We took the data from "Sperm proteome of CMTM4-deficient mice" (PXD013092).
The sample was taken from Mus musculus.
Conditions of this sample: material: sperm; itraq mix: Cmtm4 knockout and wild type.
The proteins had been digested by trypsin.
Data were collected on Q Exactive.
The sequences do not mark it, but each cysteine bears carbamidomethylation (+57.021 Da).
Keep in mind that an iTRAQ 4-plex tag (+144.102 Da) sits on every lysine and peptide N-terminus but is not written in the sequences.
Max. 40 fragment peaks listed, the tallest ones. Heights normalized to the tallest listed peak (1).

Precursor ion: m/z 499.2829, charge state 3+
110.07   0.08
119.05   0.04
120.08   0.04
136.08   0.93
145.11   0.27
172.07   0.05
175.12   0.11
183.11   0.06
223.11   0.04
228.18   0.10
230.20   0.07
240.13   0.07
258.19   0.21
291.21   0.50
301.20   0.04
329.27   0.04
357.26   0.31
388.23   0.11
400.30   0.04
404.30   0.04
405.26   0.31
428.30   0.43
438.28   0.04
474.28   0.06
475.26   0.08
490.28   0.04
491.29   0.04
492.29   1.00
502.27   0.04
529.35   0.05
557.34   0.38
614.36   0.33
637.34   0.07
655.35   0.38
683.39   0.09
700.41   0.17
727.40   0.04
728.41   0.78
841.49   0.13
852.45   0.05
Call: LVAEGNLYSNK (very high)
Modified residues: only the fixed ones
Chemical formula: C61[13C]6H110N16[15N]2O20
Explained intensity: 87%
Bond coverage: 10 of 10
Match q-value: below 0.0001
Source protein: Spectrin beta chain, erythrocytic (Sptb, P15508)
Residues: 1226-1236
Measured neutral mass: 1494.827 Da
Order not fixed by the main ion series: none
Ions assigned:
136.08	immonium Y
145.11	cleaved tag
172.07	int(GN)
230.20	a1
258.19	b1
291.21	y1
329.27	a2
357.26	b2
388.23	y2-NH3
400.30	a3
405.26	y2
428.30	b3
474.28	y3-H2O
475.26	y3-NH3
492.29	y3
529.35	a4
557.34	b4
614.36	b5
637.34	y4-H2O
655.35	y4
700.41	a6
728.41	b6
841.49	b7